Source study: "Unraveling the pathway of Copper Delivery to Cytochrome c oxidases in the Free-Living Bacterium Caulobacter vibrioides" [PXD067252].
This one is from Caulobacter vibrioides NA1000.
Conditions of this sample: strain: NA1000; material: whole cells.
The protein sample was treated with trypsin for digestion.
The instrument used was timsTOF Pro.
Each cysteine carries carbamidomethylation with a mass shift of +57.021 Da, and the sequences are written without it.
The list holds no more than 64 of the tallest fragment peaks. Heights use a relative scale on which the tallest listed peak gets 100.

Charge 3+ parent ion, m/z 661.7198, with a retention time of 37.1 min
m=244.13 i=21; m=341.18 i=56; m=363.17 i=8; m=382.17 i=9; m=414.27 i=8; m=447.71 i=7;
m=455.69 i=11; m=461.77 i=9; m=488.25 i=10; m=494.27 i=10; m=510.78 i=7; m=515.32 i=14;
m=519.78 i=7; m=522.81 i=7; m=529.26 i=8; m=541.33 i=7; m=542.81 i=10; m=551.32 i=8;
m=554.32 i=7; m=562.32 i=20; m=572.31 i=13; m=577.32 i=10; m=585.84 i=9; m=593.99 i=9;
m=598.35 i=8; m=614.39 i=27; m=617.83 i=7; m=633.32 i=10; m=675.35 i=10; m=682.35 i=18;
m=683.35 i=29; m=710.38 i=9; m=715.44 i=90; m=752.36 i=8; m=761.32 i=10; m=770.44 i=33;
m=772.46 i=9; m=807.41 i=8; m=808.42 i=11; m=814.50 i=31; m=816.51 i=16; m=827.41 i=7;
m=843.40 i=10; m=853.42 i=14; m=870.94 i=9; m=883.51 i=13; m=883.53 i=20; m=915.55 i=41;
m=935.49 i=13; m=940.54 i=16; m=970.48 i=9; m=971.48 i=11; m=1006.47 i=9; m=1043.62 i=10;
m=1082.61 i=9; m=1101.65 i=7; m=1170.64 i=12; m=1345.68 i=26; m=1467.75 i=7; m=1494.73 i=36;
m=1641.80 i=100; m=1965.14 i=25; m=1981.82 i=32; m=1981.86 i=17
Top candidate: LKADQTLIGQTVTVTGPLK (very strong)
Formula: C88H155N23O28
Monoisotopic mass: 1982.1412 Da
Matched intensity: 29%
Cleavages seen: 9 of 18
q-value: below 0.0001
Stretches of unproven order: L1-L7, G16-K19
Peak identities: 414.27 y4, 461.77 b9-H2O^2+, 515.32 y5, 598.35 y12-H2O^2+, 614.39 y6, 715.44 y7, 770.44 b7, 814.50 y8, 883.53 b8, 915.55 y9, 940.54 b9, 1043.62 y10, 1082.61 y11-H2O